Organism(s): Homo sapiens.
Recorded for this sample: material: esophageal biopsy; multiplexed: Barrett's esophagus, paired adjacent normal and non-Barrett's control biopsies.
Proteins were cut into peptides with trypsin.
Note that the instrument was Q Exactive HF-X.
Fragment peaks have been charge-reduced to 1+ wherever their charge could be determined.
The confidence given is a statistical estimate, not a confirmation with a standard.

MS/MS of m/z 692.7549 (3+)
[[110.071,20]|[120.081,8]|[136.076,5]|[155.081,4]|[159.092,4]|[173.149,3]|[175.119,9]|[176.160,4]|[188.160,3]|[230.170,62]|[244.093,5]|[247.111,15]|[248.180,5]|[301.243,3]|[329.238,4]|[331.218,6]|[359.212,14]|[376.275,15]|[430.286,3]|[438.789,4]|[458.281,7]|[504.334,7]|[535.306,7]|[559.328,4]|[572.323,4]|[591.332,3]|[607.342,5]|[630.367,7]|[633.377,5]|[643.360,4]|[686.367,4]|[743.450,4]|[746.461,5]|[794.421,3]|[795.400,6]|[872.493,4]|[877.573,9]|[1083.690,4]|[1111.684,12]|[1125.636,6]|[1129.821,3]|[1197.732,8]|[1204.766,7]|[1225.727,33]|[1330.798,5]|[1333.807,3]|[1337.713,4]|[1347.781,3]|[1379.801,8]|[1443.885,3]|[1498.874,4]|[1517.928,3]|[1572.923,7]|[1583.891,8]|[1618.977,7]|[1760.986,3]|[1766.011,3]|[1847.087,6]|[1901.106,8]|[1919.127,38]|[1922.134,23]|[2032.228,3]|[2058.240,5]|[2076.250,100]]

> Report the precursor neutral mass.
2075.243 Da, i.e. (m/z − 1.00728) × 3.

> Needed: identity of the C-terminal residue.
Lysine (K).

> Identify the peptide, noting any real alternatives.
[TMT6plex]-EVTAIETK[TMT6plex]LEQK[TMT6plex]
Estimated probability: 99%
Not ruled out: n/a

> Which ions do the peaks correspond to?
  376.275 y1
  504.334 y2
  633.377 y3
  746.461 y4
  1204.766 y6
  1333.807 y7
  1517.928 y9
  1618.977 y10
  359.212 b1
  458.281 b2
  559.328 b3
  630.367 b4
  743.450 b5
  872.493 b6
  1330.798 b8
  1443.885 b9
  1572.923 b10
  331.218 a1
  430.286 a2
  2076.250 precursor
  230.170 whole tag

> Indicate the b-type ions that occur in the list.
b1, b2, b3, b4, b5, b6, b8, b9 and b10.